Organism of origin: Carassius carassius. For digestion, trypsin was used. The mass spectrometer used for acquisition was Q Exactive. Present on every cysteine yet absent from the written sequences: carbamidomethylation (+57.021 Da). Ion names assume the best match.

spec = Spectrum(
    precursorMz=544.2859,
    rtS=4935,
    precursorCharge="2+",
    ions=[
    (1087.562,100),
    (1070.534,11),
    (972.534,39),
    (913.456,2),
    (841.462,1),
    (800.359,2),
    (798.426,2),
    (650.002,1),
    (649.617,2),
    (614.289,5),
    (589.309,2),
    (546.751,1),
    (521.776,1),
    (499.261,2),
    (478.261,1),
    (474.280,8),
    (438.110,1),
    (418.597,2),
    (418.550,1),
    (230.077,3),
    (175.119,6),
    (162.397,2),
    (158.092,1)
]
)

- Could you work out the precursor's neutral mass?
  M = (m/z − 1.00728) × 2 = 1086.557 Da.

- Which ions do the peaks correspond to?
  158.09: y1-NH3 | 175.12: y1 | 230.08: b2 | 474.28: y3 | 478.26: y7-NH3²⁺ | 499.26: b4 | 589.31: y4 | 614.29: b5 | 800.36: b6 | 841.46: y6-NH3 | 913.46: b7 | 972.53: y7 | 1087.56: p

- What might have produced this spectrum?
  N[Deamidated]NLRDWLR
Reliability: very likely, 95%

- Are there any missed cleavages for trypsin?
  n = 1; after R4.

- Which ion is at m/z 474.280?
  The peak at m/z 474.280 is the ion y3, which here means the last 3 residues (WLR), charge 1+.

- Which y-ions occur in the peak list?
  y1, y3, y4 and y7.